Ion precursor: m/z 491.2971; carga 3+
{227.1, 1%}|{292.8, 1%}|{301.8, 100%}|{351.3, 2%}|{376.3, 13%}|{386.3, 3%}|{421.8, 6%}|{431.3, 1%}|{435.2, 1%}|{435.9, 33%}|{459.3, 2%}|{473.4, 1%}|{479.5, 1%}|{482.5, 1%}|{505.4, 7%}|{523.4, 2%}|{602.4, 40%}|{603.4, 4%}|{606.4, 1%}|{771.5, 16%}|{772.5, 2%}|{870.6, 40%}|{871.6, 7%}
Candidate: (+229.16)-IALEDVPEK(+229.16) (0.99)
Elemental formula: C61[13C]8H116N12[15N]2O20
Error: -0.3 ppm
Explained intensity: 91%
Bond coverage: 4 of 8
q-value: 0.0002
Order not shown by the fragments: I1-D5
Fragment assignments: 301.8 [y3++] | 376.3 [y1+] | 435.9 [b6++] | 505.4 [y2+] | 602.4 [y3+] | 603.4 [y3+ iso1] | 771.5 [b5+] | 772.5 [b5+ iso1] | 870.6 [b6+] | 871.6 [b6+ iso1]

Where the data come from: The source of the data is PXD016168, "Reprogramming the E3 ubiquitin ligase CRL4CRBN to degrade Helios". The sample was obtained from Homo sapiens. The sample: run type: fraction series; strain: Jurkat; material: cells; health: T-cell acute lymphoblastic leukemia cell line; time: 4 hours; tmt channels: vehicle (DMSO) x3, ALV1 1 µM, ALV2 1 µM; fraction: 21. The proteins had been digested by trypsin. The measurements used Orbitrap Fusion Lumos as the mass spectrometer and CID for fragmentation. MS2 resolution: low (0.5 m/z tolerance).